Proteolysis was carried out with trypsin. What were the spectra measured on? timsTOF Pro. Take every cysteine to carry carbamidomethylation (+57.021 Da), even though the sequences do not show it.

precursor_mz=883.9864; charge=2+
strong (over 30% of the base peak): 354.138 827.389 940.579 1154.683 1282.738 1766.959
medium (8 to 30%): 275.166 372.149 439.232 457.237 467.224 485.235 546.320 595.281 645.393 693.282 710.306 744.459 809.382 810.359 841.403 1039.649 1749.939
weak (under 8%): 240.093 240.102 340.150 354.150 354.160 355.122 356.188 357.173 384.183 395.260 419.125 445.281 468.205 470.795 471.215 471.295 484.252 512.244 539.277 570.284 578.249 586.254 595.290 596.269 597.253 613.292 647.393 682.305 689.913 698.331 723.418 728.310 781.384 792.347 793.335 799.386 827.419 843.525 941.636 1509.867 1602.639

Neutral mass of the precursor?
The calculation (m/z − 1.00728) × 2 returns 1765.958 Da.

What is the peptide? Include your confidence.
EQNLQDVPVVVTAVGAK, 99%

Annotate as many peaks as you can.
240.102,b2-H2O
275.166,y3
354.138,b3-H2O
355.122,b3-NH3
372.149,b3
445.281,y5
457.237,a4
467.224,b4-H2O
468.205,b4-NH3
470.795,y10++
484.252,int QNLQ
485.235,b4
546.320,y6
595.281,b5-H2O
596.269,b5-NH3
613.292,b5
645.393,y7
710.306,b6-H2O
728.310,b6
744.459,y8
809.382,b7-H2O
810.359,b7-NH3
827.389,b7
843.525,y9
940.579,y10
1039.649,y11
1154.683,y12
1282.738,y13
1509.867,y15
1766.959,precursor

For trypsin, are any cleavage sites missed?
Missed cleavages: none.

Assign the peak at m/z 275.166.
m/z 275.166 corresponds to y3, i.e. the last 3 residues (GAK), charge 1+.

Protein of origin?
TonB-dependent receptor (CCNA_03444, A0A0H3CDA5), residues 46 to 62.